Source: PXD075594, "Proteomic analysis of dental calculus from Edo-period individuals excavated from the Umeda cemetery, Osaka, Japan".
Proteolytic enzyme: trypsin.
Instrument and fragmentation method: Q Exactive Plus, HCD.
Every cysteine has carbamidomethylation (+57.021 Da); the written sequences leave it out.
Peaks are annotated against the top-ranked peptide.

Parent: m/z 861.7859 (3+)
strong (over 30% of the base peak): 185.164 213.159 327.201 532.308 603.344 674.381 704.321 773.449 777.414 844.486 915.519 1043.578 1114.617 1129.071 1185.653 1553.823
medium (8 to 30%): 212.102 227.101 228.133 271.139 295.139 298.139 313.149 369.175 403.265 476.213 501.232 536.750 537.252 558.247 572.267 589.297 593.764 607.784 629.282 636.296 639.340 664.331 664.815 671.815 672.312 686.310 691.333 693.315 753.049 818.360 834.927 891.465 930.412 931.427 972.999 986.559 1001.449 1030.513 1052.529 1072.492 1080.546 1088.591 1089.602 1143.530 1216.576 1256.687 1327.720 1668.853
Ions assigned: y4 (403.27); y5 +Q(+0.98) (532.31); y6 +A (603.34); y7 +A (674.38); y8 +V (773.45); y9 +A (844.49); y10 +A (915.52); y11 +A (986.56); y12 +G (1043.58); y13 +A (1114.62); y14 +A (1185.65); y15 +A (1256.69); y16 +A (1327.72); y18 +PE (1553.82); y18^2 (777.41); y19^2 +D (834.93); y20^2 +L (891.47); y21^2 +Y (973.00); y24^2 +GGT (1080.55); y25^2 +P (1129.07); y25^3 (753.05); b2 +VL (213.16); b3 +N (327.20); b7 (639.34); b10 +YLD (1030.51); a2 (185.16); internal NP (212.10); internal PE (227.10); internal LN (228.13); internal AAAG (271.14); internal PEA (298.14); internal PGGT (313.15); internal PEAA (369.18); internal PGGTY (476.21); internal PGGTYL (589.30)
Peptide: VLNPGGTYLDPEAAAAGAAAVAAQ(+0.98)GAKK
Confidence in the match: 0.99
Modified residues: deamidation on Q24
Precursor error: +0.7 ppm
Explained intensity: 73%
Cleavages seen: 20 of 27